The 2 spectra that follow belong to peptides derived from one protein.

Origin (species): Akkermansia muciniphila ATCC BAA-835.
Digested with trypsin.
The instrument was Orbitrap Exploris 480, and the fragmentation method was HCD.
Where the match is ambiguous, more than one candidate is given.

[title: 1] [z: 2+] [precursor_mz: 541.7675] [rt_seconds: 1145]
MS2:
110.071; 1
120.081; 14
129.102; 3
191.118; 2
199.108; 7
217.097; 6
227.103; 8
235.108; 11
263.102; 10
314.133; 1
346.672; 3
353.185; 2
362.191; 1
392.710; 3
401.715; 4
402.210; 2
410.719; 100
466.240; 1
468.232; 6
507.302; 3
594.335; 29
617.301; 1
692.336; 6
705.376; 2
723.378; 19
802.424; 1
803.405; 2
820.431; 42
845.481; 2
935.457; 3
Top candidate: FDPESFRGK
Chance of being right: 99%
Annotation: F immonium (120.081), y1-H2O (129.102), internal PE-CO (199.108), internal PE (227.103), a2 (235.108), b2 (263.102), internal PES (314.133), y6-H2O^2 (353.185), y6^2 (362.191), y7-H2O^2 (401.715), y7-NH3^2 (402.210), y7^2 (410.719), y8^2 (468.232), y4 (507.302), y5 (594.335), internal PESFR (617.301), y6 (723.378), y7-H2O (802.424), y7-NH3 (803.405), y7 (820.431), y8 (935.457)

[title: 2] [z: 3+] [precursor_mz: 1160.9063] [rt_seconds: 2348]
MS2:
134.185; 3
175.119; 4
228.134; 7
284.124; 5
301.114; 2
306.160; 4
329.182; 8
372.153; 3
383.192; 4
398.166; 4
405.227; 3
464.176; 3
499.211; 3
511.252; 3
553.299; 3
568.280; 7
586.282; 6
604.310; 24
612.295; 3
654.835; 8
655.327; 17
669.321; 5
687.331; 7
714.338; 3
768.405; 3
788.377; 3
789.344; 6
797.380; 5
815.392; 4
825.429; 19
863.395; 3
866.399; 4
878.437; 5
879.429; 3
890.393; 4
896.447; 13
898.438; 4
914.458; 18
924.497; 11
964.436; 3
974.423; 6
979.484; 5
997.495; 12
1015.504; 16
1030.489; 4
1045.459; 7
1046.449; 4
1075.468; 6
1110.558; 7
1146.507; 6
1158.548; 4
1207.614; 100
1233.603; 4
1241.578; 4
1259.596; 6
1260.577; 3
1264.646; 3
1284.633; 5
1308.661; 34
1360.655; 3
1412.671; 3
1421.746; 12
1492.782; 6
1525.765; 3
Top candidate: VQTPSGGSTVTPNGEIYDGQALTPGEVGISYVMR
Chance of being right: 99%
Annotation: y1 (175.119), b2 (228.134), internal PGE (284.124), internal NGE (301.114), y2 (306.160), b3 (329.182), internal DGQA (372.153), internal PGEV (383.192), internal PNGE (398.166), y3 (405.227), internal YDGQ (464.176), internal PNGEI (511.252), internal PGEVGI (553.299), y11^2 (604.310), y12^2 (654.835), y5 (655.327), b8 (714.338), y6 (768.405), b9-H2O (797.380), b9 (815.392), y7 (825.429), b10-H2O (896.447), b10 (914.458), y8 (924.497), b11-H2O (997.495), b11 (1015.504), y10 (1110.558), y11 (1207.614), y23^2 (1233.603), y12 (1308.661), b15 (1412.671), y13 (1421.746), y14 (1492.782)

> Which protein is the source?
Prepilin-type N-terminal cleavage/methylation domain-containing protein (Amuc_0394, B2UNC1).

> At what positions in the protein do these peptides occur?
VQTPSGGSTVTPNGEIYDGQALTPGEVGISYVMR (121-154), FDPESFRGK (195-203).

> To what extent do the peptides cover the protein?
In residues: 43 of 252, or 17%.